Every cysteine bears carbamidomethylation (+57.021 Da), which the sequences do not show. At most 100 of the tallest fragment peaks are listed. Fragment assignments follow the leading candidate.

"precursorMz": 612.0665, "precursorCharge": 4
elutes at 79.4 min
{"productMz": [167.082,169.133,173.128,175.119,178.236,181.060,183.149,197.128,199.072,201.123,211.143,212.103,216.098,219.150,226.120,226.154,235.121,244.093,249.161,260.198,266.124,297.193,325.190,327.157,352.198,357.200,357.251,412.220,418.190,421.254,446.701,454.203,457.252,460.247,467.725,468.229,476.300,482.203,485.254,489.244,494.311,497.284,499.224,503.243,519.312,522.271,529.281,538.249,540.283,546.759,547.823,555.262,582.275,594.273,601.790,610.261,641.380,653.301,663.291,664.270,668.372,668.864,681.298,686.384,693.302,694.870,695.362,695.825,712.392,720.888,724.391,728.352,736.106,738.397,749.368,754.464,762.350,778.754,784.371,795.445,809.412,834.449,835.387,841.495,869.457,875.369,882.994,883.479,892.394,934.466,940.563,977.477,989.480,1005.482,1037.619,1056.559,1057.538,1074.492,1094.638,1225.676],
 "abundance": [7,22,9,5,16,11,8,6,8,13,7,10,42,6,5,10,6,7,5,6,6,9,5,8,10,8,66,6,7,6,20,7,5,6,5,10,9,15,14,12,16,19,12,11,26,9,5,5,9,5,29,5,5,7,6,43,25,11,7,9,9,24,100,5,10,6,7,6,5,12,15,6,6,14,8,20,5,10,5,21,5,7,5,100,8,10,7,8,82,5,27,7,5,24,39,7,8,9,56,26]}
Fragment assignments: int PV-28 at 169.133, int LS-28 at 173.128, int PL-28 at 183.149, int PV at 197.128, int LS at 201.123, int PL at 211.143, int PGG at 212.103, a2 at 216.098, int APG at 226.120, int HP at 235.121, b2 at 244.093, y2 at 260.198, int HQ at 266.124, int PGGL at 325.190, y3 at 357.251, int PGGLS at 412.220, b8^2 at 418.190, y7^2 at 421.254, b9^2 at 446.701, a4 at 454.203, y4-18 at 476.300, b4 at 482.203, int SLFH at 485.254, y4 at 494.311, b10^2 at 503.243, y9^2 at 519.312, b11-17^2 at 538.249, int PGGLSQ at 540.283, b11^2 at 546.759, y10^2 at 547.823, b12-18^2 at 601.790, b5 at 610.261, y5 at 641.380, a6 at 653.301, b6-18 at 663.291, b6-17 at 664.270, y12-18^2 at 668.372, y12-17^2 at 668.864, b6 at 681.298, y13^2 at 720.888, y6 at 754.464, y16^2 at 834.449, y7 at 841.495, b9-17 at 875.369, b9 at 892.394, y8 at 940.563, a10 at 977.477, b10 at 1005.482, y9 at 1037.619, b11-18 at 1074.492, y10 at 1094.638, y11 at 1225.676
Putative IDs:
  DQTHQAPGGLSQMGPVSLFHPLK (99%)
Mods: none; Monoisotopic mass: 2444.2271 Da; Mass error: +4.0 ppm; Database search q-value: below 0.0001; Protein match: Voltage-dependent N-type calcium channel subunit alpha-1B (Cacna1b, O55017); Position in protein: 1863-1885; Protein's organism: Mus musculus; Neutral mass: 2444.237 Da; Stretches of unproven order: D1-Q2, T3-H4, L22-K23

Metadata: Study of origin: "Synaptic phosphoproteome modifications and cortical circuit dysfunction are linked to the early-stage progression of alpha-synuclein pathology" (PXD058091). The origin of the sample is Mus musculus. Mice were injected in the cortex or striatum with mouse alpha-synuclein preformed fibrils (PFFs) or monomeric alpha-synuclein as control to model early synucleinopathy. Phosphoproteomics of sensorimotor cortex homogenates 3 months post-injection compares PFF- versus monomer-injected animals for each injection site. Recorded for this sample: strain: C57; material: sensorimotor cortex homogenate; treatment: alpha-synuclein preformed fibrils; time: 3 months post-injection; extract: phosphopeptide enrichment (PolyMAC). Proteolysis: trypsin. Instrument used: Orbitrap Fusion Lumos. Fragmentation used: HCD.